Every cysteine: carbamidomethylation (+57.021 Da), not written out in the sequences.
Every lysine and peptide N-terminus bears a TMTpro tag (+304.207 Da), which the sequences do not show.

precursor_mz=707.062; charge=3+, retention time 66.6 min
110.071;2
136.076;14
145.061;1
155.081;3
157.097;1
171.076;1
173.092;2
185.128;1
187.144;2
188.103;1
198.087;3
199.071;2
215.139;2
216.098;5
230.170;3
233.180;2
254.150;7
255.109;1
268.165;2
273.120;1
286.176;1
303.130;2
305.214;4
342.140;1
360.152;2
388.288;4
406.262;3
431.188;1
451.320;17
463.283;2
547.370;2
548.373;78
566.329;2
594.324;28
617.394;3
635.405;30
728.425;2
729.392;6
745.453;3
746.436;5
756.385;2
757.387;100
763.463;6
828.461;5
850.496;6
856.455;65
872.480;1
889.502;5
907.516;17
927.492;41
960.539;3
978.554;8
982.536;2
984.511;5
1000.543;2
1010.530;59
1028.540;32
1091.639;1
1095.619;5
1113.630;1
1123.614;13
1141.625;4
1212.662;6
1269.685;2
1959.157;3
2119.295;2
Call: TGMYVATLAGSQSPK 0.99
Modifications: only the fixed ones
Molecular formula: C81[13C]14H157N19[15N]4O28S
Cleavages seen: 14 of 14
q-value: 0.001
From protein: Sodium-dependent proline transporter (Slc6a7, P28573)
Precursor neutral mass: 2118.164 Da
Stretches of unproven order: none
Labelled peaks:
757.387  b4
548.373  y2
856.455  b5
1010.530  b7-H2O
927.492  b6
1028.540  b7
635.405  y3
594.324  b3
451.320  y1
907.516  y6
136.076  immonium Y
1123.614  b8-H2O
978.554  y7
1212.662  b9
850.496  y5
729.392  a4
763.463  y4
216.098  int SQ
746.436  y4-NH3
828.461  a5
889.502  y6-H2O
305.214  tag ion
1141.625  b8
960.539  y7-H2O
155.081  int AT-H2O
617.394  y3-H2O
745.453  y4-H2O
198.087  int SQ-H2O
406.262  b1
187.144  int TL-CO
1000.543  a7
215.139  int TL
463.283  b2
1269.685  b10
566.329  a3
268.165  int ATL-H2O
303.130  int SQS
360.152  int GSQS
173.092  int AT
1113.630  a8
185.128  int LA
255.109  int GSQ-H2O
1091.639  y8
273.120  int GSQ
145.061  int GS
286.176  int ATL
188.103  int SQ-CO

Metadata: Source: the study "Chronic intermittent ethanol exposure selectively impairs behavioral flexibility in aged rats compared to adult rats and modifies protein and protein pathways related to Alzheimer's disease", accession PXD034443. This one is from Rattus norvegicus. Recorded for this sample: material: hippocampus; time: young adult (8 weeks old at start); tmt mix: ethanol gavage and water gavage rats; fraction: 14. Proteolytic enzyme: trypsin. Which instrument? Q Exactive HF.